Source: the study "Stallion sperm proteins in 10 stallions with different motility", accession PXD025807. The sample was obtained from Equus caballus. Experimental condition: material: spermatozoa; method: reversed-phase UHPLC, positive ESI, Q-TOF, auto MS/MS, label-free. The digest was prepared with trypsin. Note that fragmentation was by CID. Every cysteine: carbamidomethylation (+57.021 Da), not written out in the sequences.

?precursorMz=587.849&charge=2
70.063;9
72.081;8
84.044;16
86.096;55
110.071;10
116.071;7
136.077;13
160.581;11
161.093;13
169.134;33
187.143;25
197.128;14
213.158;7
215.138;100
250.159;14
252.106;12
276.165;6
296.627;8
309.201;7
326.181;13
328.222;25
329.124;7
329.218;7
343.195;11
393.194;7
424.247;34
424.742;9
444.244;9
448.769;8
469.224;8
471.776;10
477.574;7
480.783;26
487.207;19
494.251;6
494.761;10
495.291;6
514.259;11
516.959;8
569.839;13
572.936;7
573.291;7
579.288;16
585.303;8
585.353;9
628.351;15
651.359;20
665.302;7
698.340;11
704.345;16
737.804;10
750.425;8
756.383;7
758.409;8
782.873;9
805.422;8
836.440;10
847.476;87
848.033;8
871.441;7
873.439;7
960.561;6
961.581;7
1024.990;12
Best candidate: TLLPVPEHLR
Match probability: 0.90
Molecular formula: C54H91N15O14 | Calculated monoisotopic mass: 1173.6870 Da | Intensity explained: 46% | Bond coverage: 3 of 9 | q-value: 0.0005 | From protein: Dynein axonemal heavy chain 17 (DNAH17, A0A9L0S2Z6) | Precursor neutral mass: 1173.683 Da | Order not fixed by the main ion series: T1-L2, P4-V5, P6-R10
Peak labels: imm(P) = 70.06, imm(V) = 72.08, imm(E-H2O) = 84.04, imm(L/I) = 86.10, imm(H) = 110.07, a2 = 187.14, b2-H2O = 197.13, b2 = 215.14, y5^2 = 326.18, b3 = 328.22, y8-H2O^2 = 471.78, y8^2 = 480.78, y5 = 651.36, y7 = 847.48, y8 = 960.56